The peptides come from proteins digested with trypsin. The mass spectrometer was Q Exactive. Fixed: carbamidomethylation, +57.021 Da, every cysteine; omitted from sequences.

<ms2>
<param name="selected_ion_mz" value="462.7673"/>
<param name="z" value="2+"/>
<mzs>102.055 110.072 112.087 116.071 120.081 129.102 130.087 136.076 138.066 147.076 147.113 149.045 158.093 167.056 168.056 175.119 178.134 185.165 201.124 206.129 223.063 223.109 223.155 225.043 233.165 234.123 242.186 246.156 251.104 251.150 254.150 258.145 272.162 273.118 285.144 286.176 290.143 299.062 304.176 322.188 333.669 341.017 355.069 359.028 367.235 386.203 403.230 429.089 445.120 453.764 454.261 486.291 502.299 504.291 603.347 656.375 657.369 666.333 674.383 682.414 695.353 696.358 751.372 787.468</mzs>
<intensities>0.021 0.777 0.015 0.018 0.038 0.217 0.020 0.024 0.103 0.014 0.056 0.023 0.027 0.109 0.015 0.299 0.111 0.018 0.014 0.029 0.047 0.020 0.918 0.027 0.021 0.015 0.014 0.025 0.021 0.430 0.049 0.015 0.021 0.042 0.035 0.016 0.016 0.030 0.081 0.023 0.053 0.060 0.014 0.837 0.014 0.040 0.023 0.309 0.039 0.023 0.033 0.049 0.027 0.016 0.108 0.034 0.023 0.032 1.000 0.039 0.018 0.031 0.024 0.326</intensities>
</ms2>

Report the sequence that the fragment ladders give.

The precursor m/z of 462.7673 at charge 2+ translates to a neutral mass of 923.520 Da.

y ladder (C-terminus first), start = water + proton (19.018):
y1 175.119: +156.101 = R
y2 290.143: +115.024 = D
y3 403.230: +113.087 = L/I
y4 502.299: +99.069 = V
y5 603.347: +101.048 = T
y6 674.383: +71.036 = A
y7 787.468: +113.085 = L/I
From the end of the y ladder to the whole peptide (MH+): 137.06 = H

Here is the b series, read from the N-terminus and starting from a proton (1.007):
b2 251.150: +250.143 = perhaps H + L/I (order unknown)
b3 322.188: +71.038 = A

Match = HIATVIDR, mass (calc.) = 923.519 Da. Caveat: nothing in these steps tells L from I.

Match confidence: 0.99
Fragment assignments: 674.383 is y6, 223.155 is a2, 110.072 is Imm-H, 251.150 is b2, 787.468 is y7, 175.119 is y1, 603.347 is y5, 304.176 is b3-H2O, 254.150 is internal ATV-H2O, 273.118 is y2-NH3, 386.203 is y3-NH3, 656.375 is y6-H2O, 158.093 is y1-NH3, 502.299 is y4, 453.764 is prec-H2O^2+, 403.230 is y3, 322.188 is b3, 272.162 is internal ATV, 504.291 is b5-H2O, 286.176 is internal IAT, 290.143 is y2, 112.087 is Imm-R-NH3, 201.124 is internal TV